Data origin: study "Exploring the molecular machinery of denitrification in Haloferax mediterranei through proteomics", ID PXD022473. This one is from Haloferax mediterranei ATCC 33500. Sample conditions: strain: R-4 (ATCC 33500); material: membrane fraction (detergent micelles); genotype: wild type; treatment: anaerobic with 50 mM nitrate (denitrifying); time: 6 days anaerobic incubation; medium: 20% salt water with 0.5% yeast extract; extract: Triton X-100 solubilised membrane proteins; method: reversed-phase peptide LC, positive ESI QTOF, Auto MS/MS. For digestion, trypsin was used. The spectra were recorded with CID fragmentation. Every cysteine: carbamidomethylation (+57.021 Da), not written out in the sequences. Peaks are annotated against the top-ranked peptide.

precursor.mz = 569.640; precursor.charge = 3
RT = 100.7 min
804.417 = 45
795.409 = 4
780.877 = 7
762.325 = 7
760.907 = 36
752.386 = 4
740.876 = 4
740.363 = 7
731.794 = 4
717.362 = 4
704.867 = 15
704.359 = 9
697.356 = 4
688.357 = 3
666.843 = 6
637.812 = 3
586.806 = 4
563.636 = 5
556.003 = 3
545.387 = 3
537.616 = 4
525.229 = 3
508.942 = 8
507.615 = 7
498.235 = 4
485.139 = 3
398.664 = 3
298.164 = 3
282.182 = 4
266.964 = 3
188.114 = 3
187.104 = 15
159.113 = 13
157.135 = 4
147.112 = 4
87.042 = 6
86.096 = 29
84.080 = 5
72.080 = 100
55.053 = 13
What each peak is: nothing assigned
Peptide matches: no confident match